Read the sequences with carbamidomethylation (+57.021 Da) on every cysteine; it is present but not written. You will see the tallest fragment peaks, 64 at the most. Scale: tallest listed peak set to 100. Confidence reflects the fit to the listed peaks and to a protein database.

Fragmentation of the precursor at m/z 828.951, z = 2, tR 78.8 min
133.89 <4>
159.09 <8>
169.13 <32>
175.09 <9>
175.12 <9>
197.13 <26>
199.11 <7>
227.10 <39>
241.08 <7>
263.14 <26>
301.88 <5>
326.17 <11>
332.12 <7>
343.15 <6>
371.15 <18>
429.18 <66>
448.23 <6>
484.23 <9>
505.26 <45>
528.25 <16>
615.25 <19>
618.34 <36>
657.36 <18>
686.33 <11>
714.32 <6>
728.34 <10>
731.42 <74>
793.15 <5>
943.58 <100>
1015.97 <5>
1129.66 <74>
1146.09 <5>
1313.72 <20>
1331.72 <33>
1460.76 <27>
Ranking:
- VPEW(ox)WLVILGCIR, probability 0.90
Mods: oxidation on W4
Formula: C79H121N19O18S
Intensity explained: 83%
Bonds covered: 9 of 12
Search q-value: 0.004
Neutral mass: 1655.887 Da
Peak labels: [(175.12, "y1"), (448.23, "y3"), (505.26, "y4"), (618.34, "y5"), (731.42, "y6"), (943.58, "y8"), (1129.66, "y9"), (1331.72, "y10"), (1460.76, "y11"), (197.13, "b2"), (326.17, "b3"), (528.25, "b4"), (714.32, "b5"), (169.13, "a2"), (686.33, "a5"), (199.11, "internal PE-CO"), (227.10, "internal PE"), (332.12, "internal EW(ox)"), (429.18, "internal PEW(ox)"), (615.25, "internal PEW(ox)W"), (728.34, "internal PEW(ox)WL"), (159.09, "immonium W")]

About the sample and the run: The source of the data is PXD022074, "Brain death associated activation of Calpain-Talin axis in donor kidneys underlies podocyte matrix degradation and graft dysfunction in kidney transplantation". The biological source of the sample is Homo sapiens. Sample conditions: run type: fraction series; material: kidney cortex biopsy, pooled; fraction: gel slice 12. Protease: trypsin. Recorded on Q Exactive HF.